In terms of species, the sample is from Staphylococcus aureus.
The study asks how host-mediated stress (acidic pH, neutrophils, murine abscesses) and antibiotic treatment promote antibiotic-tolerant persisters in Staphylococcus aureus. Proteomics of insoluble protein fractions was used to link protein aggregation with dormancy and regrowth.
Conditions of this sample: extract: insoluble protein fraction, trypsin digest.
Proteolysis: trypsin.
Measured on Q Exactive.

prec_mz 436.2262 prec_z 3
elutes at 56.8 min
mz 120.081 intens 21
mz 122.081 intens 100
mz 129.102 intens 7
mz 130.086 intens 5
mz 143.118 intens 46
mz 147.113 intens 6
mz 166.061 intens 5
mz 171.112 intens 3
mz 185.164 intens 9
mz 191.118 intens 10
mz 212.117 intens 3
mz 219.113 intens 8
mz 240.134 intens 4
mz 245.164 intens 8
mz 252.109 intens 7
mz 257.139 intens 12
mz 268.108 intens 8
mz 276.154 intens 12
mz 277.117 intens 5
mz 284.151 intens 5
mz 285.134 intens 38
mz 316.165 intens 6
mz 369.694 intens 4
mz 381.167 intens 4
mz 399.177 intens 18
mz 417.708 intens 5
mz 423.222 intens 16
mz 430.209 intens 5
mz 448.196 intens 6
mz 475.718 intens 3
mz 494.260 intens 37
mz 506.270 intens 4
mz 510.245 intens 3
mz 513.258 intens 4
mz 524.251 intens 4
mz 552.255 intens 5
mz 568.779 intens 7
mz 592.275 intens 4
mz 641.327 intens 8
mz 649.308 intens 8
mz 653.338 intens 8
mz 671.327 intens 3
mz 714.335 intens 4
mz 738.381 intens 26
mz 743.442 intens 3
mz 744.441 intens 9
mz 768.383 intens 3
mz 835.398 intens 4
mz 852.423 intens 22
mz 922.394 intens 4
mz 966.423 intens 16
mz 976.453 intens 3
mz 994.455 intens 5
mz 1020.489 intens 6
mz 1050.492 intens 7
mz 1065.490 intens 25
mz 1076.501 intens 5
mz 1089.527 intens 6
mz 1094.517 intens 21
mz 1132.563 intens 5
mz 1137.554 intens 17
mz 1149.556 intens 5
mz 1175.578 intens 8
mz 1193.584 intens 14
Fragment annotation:
- 143.12: a2
- 494.26: y4
- 738.38: y6
- 852.42: y7
- 120.08: F immonium
- 399.18: int(FHN)
- 423.22: y3
- 276.15: y2
- 641.33: y5
- 649.31: b6-NH3
- 568.78: y9^2
- 129.10: y1-H2O
- 147.11: y1
- 316.17: int(PFA)
- 417.71: y7-H2O^2
- 130.09: y1-NH3
- 552.26: b5-NH3
- 430.21: int(NPFA)
- 369.69: y6^2
- 835.40: y7-NH3
- 592.28: int(PFAFE)
- 212.12: y3^2
- 171.11: b2
Proposed peptide: GIFHNPFAFEK
Estimated confidence: very high, 99%
Modified residues: none
Calculated mass: 1305.6506 Da
Precursor mass error: +4.7 ppm
Explained intensity: 40%
Precursor neutral mass: 1305.657 Da